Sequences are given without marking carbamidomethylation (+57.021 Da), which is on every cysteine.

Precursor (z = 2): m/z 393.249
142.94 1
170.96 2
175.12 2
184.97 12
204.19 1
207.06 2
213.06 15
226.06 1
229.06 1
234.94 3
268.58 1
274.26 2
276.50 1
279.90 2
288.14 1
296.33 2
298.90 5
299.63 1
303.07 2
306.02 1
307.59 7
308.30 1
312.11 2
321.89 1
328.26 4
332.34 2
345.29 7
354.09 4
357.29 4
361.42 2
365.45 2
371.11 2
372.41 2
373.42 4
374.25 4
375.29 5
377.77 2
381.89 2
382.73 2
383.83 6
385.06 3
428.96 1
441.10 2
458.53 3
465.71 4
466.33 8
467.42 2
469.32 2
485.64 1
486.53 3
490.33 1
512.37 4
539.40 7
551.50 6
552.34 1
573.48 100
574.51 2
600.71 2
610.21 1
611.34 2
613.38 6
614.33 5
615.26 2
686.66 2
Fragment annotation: 175.12 = y1 +R | 274.26 = y2 +V | 345.29 = y3 +A | 573.48 = y5 +DL | 213.06 = b2 +VI | 512.37 = b5 +DLA | 611.34 = b6 +V | 574.51 = y5 isotope
Suggested sequence: VIDLAVR (high, 99%)
Mods: none | Bond coverage: 4 of 6 | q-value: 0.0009 | Observed mass: 784.483 Da

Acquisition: Conditions of this sample: organism: Thraustochytrium sp; strain: ATCC 26185; material: cells; treatment: NaCl 0 g/L. The proteins had been digested by trypsin. Peptides were fragmented with CID. The fragment scans are low resolution (about ±0.5 m/z).